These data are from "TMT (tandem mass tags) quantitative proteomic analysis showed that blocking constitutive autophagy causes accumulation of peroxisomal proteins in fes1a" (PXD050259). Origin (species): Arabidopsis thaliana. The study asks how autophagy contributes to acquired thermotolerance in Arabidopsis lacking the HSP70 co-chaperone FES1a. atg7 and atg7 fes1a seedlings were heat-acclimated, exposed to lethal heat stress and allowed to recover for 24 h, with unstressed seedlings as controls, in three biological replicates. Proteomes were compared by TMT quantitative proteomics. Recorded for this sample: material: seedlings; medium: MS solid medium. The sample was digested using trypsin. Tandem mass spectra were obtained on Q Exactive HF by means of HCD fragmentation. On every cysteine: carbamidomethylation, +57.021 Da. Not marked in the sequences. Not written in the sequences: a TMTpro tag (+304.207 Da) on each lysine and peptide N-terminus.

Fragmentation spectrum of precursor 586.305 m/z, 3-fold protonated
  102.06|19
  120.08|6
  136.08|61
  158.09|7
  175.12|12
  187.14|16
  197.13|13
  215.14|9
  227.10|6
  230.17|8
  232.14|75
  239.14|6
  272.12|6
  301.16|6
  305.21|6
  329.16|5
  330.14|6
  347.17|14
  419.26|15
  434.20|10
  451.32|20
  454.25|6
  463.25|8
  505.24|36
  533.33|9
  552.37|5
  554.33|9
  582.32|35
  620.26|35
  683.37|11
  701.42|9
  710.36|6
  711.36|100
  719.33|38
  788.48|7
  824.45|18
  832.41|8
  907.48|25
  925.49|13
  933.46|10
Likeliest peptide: GGYEITIVDASN(deam)GR
Chance of being right: 99%
Modified residues: deamidation on N12
Elemental formula: C69[13C]7H122N18[15N]2O27
Cleavages seen: 12 of 13
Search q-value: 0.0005
Neutral mass: 1755.893 Da
Order not shown by the fragments: G1-G2
Identified fragments: {"imm(E)": 102.06, "imm(Y)": 136.08, "y1-NH3": 158.09, "y1": 175.12, "int. IT-CO": 187.14, "int. IT-H2O": 197.13, "int. IT": 215.14, "y2": 232.14, "cleaved tag": 305.21, "y3-H2O": 329.16, "y3-NH3": 330.14, "y3": 347.17, "b2": 419.26, "y4": 434.20, "y5": 505.24, "a3": 554.33, "b3": 582.32, "y6": 620.26, "a4": 683.37, "b4": 711.36, "y7": 719.33, "b5": 824.45, "y8": 832.41, "b6-H2O": 907.48, "b6": 925.49, "y9": 933.46}